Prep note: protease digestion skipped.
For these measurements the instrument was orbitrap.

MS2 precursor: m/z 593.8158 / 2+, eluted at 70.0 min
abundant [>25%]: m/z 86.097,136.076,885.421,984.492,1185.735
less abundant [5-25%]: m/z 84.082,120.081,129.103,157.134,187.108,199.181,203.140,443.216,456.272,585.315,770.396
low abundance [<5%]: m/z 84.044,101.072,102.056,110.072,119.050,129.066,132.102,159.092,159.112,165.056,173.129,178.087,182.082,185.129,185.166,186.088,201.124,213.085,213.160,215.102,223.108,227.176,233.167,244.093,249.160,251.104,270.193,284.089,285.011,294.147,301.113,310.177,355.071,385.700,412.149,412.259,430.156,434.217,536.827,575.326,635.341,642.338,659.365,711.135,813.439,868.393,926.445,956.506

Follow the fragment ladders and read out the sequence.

Precursor (2+) at m/z 593.8158: neutral mass 1185.617 Da.

In the b series, reading runs from the N-terminus and begins at a proton (1.007):
b2 270.193: +269.186 = a gap, perhaps L/I + R
b3 456.272: +186.079 = W
b4 585.315: +129.043 = E
b5 642.338: +57.023 = G
b6 770.396: +128.058 = Q
b7 885.421: +115.025 = D
b8 984.492: +99.071 = V
Going from the last b ion to the whole peptide (MH+ minus water): 184.12 = a gap, perhaps A + L/I

So far the sequence reads (269.186 Da)WEGQDV(184.12 Da), with masses in place of the unread parts.

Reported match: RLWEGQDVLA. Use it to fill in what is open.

Gap 269.186 -> RL (269.185)
Gap 184.12 -> LA (184.121)
Total: 1185.614 Da calculated, 1185.617 Da from the precursor.

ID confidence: secure
Assigned peaks: [(84.044, "imm(E-H2O)"), (86.097, "imm(L/I)"), (101.072, "imm(Q)"), (102.056, "imm(E)"), (159.092, "imm(W)"), (185.129, "y2-H2O+"), (185.166, "VL-CO internal"), (186.088, "GQ internal"), (187.108, "DV-CO internal"), (203.140, "y2+"), (213.160, "VL internal"), (215.102, "DV internal"), (244.093, "QD internal"), (270.193, "b2+"), (301.113, "GQD internal"), (385.700, "b6++"), (430.156, "EGQD internal"), (443.216, "b7++"), (456.272, "b3+"), (585.315, "b4+"), (642.338, "b5+"), (770.396, "b6+"), (868.393, "b7-NH3+"), (885.421, "b7+"), (984.492, "b8+")]